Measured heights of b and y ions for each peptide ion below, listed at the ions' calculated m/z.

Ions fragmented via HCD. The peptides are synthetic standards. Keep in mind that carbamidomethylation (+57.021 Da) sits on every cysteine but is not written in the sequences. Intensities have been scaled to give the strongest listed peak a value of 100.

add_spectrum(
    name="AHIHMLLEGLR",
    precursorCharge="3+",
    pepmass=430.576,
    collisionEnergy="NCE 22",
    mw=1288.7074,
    data=[(175.1190, 7, "y1"), (209.1033, 18, "b2"), (230.1268, 5, "b4++"), (237.6372, 1, "y4++"), (288.2030, 3, "y2"), (294.1792, 11, "y5++"), (295.6470, 31, "b5++"), (322.1874, 6, "b3"), (345.2245, 37, "y3"), (350.7213, 4, "y6++"), (352.1891, 62, "b6++"), (408.7311, 29, "b7++"), (459.2463, 40, "b4"), (473.2524, 16, "b8++"), (474.2671, 83, "y4"), (484.7709, 7, "y8++"), (501.7631, 3, "b9++"), (541.3130, 29, "y9++"), (587.3511, 100, "y5"), (590.2867, 39, "b5"), (609.8424, 6, "y10++"), (700.4352, 28, "y6"), (703.3708, 28, "b6"), (816.4549, 5, "b7"), (831.4757, 8, "y7")]
)

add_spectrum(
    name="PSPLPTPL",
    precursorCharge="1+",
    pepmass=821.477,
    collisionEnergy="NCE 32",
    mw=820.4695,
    data=[(185.0921, 9, "b2"), (229.1547, 100, "y2"), (282.1448, 11, "b3"), (330.2024, 6, "y3"), (395.2289, 34, "b4"), (427.2551, 42, "y4"), (492.2816, 5, "b5"), (593.3293, 13, "b6"), (637.3920, 21, "y6"), (724.4240, 3, "y7")]
)

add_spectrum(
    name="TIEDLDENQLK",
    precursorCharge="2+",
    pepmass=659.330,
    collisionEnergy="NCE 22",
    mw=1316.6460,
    data=[(147.1128, 7, "y1"), (215.1390, 61, "b2"), (260.1969, 5, "y2"), (344.1816, 12, "b3"), (388.2554, 2, "y3"), (459.2086, 10, "b4"), (502.2984, 6, "y4"), (552.2644, 19, "y9++"), (572.2926, 6, "b5"), (608.8064, 5, "y10++"), (631.3409, 8, "y5"), (687.3196, 3, "b6"), (746.3679, 28, "y6"), (816.3622, 2, "b7"), (859.4520, 11, "y7"), (974.4789, 27, "y8"), (1058.4636, 2, "b9"), (1103.5215, 100, "y9"), (1171.5477, 2, "b10")]
)

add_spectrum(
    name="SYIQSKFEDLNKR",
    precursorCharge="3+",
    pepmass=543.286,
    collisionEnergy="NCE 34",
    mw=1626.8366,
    data=[(175.1190, 33, "y1"), (251.1026, 93, "b2"), (265.6741, 10, "y4++"), (303.2139, 9, "y2"), (323.1876, 6, "y5++"), (364.1867, 9, "b3"), (417.2568, 23, "y3"), (461.2431, 13, "y7++"), (492.2453, 3, "b4"), (525.2905, 28, "y8++"), (530.3409, 41, "y4"), (568.8066, 78, "y9++"), (632.8359, 58, "y10++"), (645.3679, 36, "y5"), (689.3779, 100, "y11++"), (770.9095, 6, "y12++"), (774.4105, 39, "y6"), (921.4789, 67, "y7"), (1049.5739, 13, "y8"), (1136.6058, 32, "y9"), (1264.6644, 1, "y10")]
)

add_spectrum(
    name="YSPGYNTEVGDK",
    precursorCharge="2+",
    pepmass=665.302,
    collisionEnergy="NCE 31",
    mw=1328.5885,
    data=[(147.1128, 2, "y1"), (251.1026, 6, "b2"), (319.1612, 5, "y3"), (418.2296, 4, "y4"), (540.2538, 100, "y10++"), (547.2722, 2, "y5"), (583.7698, 5, "y11++"), (648.3199, 3, "y6"), (762.3629, 6, "y7"), (925.4261, 5, "y8"), (982.4476, 13, "y9"), (1079.5004, 14, "y10")]
)

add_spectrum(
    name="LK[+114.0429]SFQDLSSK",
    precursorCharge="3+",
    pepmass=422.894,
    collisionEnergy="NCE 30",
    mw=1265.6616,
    data=[(147.1128, 49, "y1"), (234.1448, 47, "y2"), (321.1768, 100, "y3"), (356.2292, 26, "b2"), (434.2609, 50, "y4"), (443.2613, 23, "b3"), (549.2878, 99, "y5"), (590.3297, 23, "b4"), (677.3464, 16, "y6"), (718.3882, 6, "b5"), (824.4149, 5, "y7"), (833.4152, 11, "b6"), (911.4469, 12, "y8")]
)

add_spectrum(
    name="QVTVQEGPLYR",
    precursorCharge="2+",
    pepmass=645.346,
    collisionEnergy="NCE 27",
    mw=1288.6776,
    data=[(175.1190, 12, "y1"), (228.1343, 50, "b2"), (303.1739, 1, "y5++"), (329.1819, 23, "b3"), (338.1823, 13, "y2"), (428.2504, 6, "b4"), (431.7245, 11, "y7++"), (451.2664, 2, "y3"), (481.2587, 5, "y8++"), (531.7825, 4, "y9++"), (548.3191, 19, "y4"), (556.3090, 3, "b5"), (581.3168, 1, "y10++"), (605.3406, 77, "y5"), (685.3515, 2, "b6"), (734.3832, 62, "y6"), (862.4418, 99, "y7"), (961.5101, 30, "y8"), (1062.5579, 100, "y9"), (1161.6262, 4, "y10")]
)

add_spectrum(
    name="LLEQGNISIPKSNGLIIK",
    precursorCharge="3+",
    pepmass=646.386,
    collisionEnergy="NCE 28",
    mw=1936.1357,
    data=[(147.1128, 7, "y1"), (227.1754, 29, "b2"), (260.1969, 7, "y2"), (356.2180, 6, "b3"), (373.2809, 2, "y3"), (485.3082, 17, "y9++"), (541.8502, 4, "y10++"), (585.3663, 10, "y11++"), (641.9083, 5, "y12++"), (655.3409, 2, "b6"), (698.9297, 6, "y13++"), (726.3963, 2, "b14++"), (727.4405, 38, "y14++"), (744.4614, 4, "y7"), (791.4698, 35, "y15++"), (855.4570, 2, "b8"), (855.9911, 100, "y16++"), (912.5331, 18, "y17++"), (969.6091, 33, "y9"), (1082.6932, 2, "y10"), (1169.7252, 10, "y11")]
)

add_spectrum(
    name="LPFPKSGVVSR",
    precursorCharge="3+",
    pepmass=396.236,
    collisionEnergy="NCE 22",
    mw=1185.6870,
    data=[(211.1441, 8, "b2"), (262.1510, 3, "y2"), (302.6743, 2, "y6++"), (358.2125, 2, "b3"), (361.2194, 8, "y3"), (366.7218, 5, "y7++"), (415.2481, 52, "y8++"), (460.2878, 3, "y4"), (488.7823, 62, "y9++"), (517.3093, 3, "y5"), (537.3087, 100, "y10++"), (604.3413, 8, "y6"), (829.4890, 16, "y8")]
)

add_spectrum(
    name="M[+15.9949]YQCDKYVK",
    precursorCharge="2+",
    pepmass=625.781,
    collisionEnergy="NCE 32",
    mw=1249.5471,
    data=[(147.1128, 100, "y1"), (246.1812, 40, "y2"), (311.1060, 29, "b2"), (406.7022, 4, "y6++"), (409.2445, 27, "y3"), (439.1646, 32, "b3"), (470.7315, 11, "y7++"), (503.1939, 8, "b7++"), (537.3395, 35, "y4"), (552.2631, 21, "y8++"), (599.1953, 6, "b4"), (652.3665, 17, "y5"), (714.2222, 13, "b5"), (812.3971, 65, "y6"), (842.3171, 12, "b6"), (940.4557, 65, "y7"), (1005.3805, 29, "b7"), (1103.5190, 19, "y8"), (1104.4489, 27, "b8")]
)

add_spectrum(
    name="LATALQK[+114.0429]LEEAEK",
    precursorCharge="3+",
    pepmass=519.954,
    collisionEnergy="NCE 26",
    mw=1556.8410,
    data=[(147.1128, 11, "y1"), (185.1284, 32, "b2"), (276.1554, 6, "y2"), (286.1761, 4, "b3"), (347.1925, 4, "y3"), (357.2133, 4, "b4"), (470.2973, 3, "b5"), (476.2351, 9, "y4"), (480.7535, 10, "y7++"), (544.7828, 9, "y8++"), (601.3248, 29, "y9++"), (605.2777, 19, "y5"), (636.8433, 14, "y10++"), (687.3672, 100, "y11++"), (718.3618, 17, "y6"), (722.8857, 44, "y12++"), (960.4996, 9, "y7"), (1088.5582, 3, "y8")]
)

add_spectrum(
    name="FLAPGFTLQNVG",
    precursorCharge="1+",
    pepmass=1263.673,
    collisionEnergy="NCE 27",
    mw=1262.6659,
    data=[(261.1598, 2, "b2"), (332.1969, 2, "b3"), (417.2092, 4, "y4"), (486.2711, 2, "b5"), (530.2933, 2, "y5"), (631.3409, 2, "y6"), (633.3395, 8, "b6"), (734.3872, 11, "b7"), (847.4713, 11, "b8"), (932.4836, 100, "y9"), (975.5298, 13, "b9"), (1003.5208, 23, "y10"), (1089.5728, 9, "b10"), (1188.6411, 18, "b11")]
)

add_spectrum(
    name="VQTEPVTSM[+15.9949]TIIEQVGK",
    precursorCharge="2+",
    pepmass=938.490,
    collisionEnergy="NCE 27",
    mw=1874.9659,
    data=[(147.1128, 7, "y1"), (204.1343, 17, "y2"), (228.1343, 71, "b2"), (303.2027, 10, "y3"), (329.1819, 26, "b3"), (431.2613, 9, "y4"), (458.2245, 28, "b4"), (555.2773, 3, "b5"), (560.3038, 19, "y5"), (561.2972, 1, "y10++"), (611.8210, 3, "y11++"), (654.3457, 7, "b6"), (673.3879, 16, "y6"), (709.8816, 83, "y13++"), (755.3934, 4, "b7"), (774.4029, 4, "y14++"), (786.4720, 6, "y7"), (824.9268, 7, "y15++"), (887.5197, 7, "y8"), (888.9561, 4, "y16++"), (1034.5551, 9, "y9"), (1090.5085, 1, "b10"), (1121.5870, 19, "y10"), (1203.5925, 3, "b11"), (1222.6348, 30, "y11"), (1321.7031, 4, "y12"), (1418.7560, 100, "y13"), (1445.7192, 3, "b13"), (1547.7986, 9, "y14"), (1648.8462, 19, "y15")]
)

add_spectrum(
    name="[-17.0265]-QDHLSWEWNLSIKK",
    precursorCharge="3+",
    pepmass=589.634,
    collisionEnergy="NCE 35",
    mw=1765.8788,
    data=[(147.1128, 34, "y1"), (275.2078, 51, "y2"), (294.7076, 5, "y5++"), (351.7291, 6, "y6++"), (364.1252, 100, "b3"), (375.6639, 9, "b6++"), (388.2918, 18, "y3"), (440.1852, 5, "b7++"), (444.7687, 10, "y7++"), (475.3239, 79, "y4"), (477.2092, 78, "b4"), (564.2413, 87, "b5"), (588.4079, 61, "y5"), (645.8457, 5, "y10++"), (646.7884, 3, "b10++"), (702.4509, 79, "y6"), (750.3206, 46, "b6"), (879.3632, 98, "b7"), (888.5302, 36, "y7"), (1017.5728, 8, "y8"), (1065.4425, 9, "b8"), (1179.4854, 14, "b9")]
)